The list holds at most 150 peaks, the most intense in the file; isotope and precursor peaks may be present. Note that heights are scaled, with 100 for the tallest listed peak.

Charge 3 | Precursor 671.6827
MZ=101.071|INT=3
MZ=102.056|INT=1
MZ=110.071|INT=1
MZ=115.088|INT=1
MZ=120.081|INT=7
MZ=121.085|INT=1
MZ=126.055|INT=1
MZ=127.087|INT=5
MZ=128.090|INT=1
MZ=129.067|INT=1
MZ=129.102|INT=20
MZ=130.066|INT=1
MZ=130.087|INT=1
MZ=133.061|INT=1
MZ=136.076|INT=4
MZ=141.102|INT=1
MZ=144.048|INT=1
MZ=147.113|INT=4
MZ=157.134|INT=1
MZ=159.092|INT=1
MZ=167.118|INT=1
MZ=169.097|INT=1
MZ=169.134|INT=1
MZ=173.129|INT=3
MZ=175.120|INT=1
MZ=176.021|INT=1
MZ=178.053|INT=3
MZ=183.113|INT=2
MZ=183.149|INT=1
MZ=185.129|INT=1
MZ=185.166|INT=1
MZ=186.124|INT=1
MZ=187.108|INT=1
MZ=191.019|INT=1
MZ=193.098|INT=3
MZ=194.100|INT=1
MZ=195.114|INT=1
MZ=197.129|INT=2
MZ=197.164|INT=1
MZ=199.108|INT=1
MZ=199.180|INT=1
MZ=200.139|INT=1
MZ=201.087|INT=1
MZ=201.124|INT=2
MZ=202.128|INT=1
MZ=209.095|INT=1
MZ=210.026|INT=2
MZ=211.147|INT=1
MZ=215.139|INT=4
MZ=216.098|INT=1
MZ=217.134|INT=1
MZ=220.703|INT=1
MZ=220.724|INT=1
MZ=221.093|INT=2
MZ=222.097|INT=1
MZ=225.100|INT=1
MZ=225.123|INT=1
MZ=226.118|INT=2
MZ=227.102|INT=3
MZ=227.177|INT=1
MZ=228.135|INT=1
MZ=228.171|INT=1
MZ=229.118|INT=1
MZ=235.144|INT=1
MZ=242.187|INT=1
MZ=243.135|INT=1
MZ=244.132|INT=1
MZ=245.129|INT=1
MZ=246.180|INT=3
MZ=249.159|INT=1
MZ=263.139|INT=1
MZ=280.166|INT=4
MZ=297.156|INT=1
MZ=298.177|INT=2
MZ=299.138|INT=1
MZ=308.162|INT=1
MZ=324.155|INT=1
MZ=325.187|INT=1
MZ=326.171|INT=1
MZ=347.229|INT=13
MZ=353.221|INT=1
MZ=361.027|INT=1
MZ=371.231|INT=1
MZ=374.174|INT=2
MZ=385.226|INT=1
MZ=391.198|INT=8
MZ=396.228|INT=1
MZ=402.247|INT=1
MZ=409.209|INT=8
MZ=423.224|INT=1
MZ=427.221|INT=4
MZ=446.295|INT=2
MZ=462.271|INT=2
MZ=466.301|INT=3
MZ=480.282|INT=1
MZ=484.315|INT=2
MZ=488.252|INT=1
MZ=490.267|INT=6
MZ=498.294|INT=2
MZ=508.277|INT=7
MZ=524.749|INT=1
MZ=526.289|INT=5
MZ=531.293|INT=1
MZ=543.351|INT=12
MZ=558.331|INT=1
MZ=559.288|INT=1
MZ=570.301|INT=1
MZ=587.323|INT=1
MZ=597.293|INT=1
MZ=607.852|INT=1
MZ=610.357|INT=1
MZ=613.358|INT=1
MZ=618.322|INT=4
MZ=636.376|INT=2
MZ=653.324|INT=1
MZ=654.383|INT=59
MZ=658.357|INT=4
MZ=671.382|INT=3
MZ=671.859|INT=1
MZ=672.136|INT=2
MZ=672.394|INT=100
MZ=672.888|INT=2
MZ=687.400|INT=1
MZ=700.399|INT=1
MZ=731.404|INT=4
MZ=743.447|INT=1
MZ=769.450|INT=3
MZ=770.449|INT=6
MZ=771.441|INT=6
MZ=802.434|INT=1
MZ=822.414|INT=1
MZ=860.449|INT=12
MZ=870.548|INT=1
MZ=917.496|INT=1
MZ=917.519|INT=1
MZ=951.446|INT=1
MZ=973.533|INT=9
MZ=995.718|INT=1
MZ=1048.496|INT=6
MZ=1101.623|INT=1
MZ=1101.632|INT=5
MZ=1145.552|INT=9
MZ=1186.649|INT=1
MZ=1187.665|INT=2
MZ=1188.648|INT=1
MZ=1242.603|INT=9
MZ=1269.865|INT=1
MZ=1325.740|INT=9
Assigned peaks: y1 +K 147.113; y7 951.446; y8 +P 1048.496; y8^2 524.749; y9 +P 1145.552; y10 +P 1242.603; b2 +AP 169.097; b3 +Q 297.156; b4 +V 396.228; b5 +Y 559.288; b6 +V 658.357; b7 +L 771.441; y1-H2O 129.102; y1-NH3 130.087; a2 141.102; a5 531.293; a7 743.447; imm Q 101.071; imm E 102.056; imm Y 136.076
Top hit: APQVYVLPPPEEEM[Carbamidomethyl]TKK
Estimated probability: 0.25
Competing matches: APQVYVLPPPEE[Carbamidomethyl]EMTKK (0.20); APQVYVLPPPEEEMTK[Carbamidomethyl]K (0.15); APQVYVLPPPEEE[Carbamidomethyl]MTKK (0.10)
Positional isomers that this scan does not fully resolve.

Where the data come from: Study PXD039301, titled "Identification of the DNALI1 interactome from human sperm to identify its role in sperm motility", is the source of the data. Species of origin: Homo sapiens. Experimental condition: material: sperm; treatment: anti-DNALI1 immunoprecipitation; extract: immunoprecipitate, in-gel digest. Digestion: trypsin. MS instrument: Orbitrap Fusion. Multiply charged fragments may be listed at their singly charged m/z, since the data were charge-deconvoluted.